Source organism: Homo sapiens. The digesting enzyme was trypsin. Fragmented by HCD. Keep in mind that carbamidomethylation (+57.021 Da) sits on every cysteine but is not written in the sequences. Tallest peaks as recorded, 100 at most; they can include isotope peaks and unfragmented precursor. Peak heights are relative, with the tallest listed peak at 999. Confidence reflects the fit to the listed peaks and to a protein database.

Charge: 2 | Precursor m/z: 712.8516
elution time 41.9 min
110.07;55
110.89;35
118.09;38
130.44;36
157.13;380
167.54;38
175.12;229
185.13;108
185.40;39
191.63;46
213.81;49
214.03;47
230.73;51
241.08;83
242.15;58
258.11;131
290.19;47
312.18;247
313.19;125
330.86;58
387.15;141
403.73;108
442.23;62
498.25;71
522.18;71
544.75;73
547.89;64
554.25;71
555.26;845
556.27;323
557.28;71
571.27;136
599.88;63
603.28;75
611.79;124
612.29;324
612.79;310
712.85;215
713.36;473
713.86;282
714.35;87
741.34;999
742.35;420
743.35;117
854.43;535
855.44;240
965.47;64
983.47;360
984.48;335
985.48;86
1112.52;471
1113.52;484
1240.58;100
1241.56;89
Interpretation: ALQEELWGGEHR
Reliability: confident
Modified residues: none
Formula: C62H93N19O20
Mass error: +3.0 ppm
Matched intensity: 78%
From protein: Protein KRBA1 (KRBA1, A5PL33)
Position in protein: 1012-1023
Organism: Homo sapiens
Measured neutral mass: 1423.689 Da
Peak labels:
- 741.34: y6
- 555.26: y5
- 854.43: y7
- 1113.52: b10
- 1112.52: y9
- 742.35: y6 M+1
- 157.13: a2
- 983.47: y8
- 984.48: y8 M+1
- 612.29: y10-NH3²⁺
- 556.27: y5 M+1
- 612.79: y10-NH3²⁺ M+1
- 312.18: y2
- 175.12: y1
- 712.85: p²⁺
- 387.15: int QEE
- 571.27: b5
- 258.11: int QE
- 313.19: b3
- 611.79: y10-H2O²⁺
- 743.35: y6 M+2
- 185.13: b2
- 1240.58: y10
- 985.48: y8 M+2
- 557.28: y5 M+2
- 498.25: y4
- 554.25: b5-NH3
- 965.47: y8-H2O
- 442.23: b4
- 242.15: int LQ
- 110.07: imm. H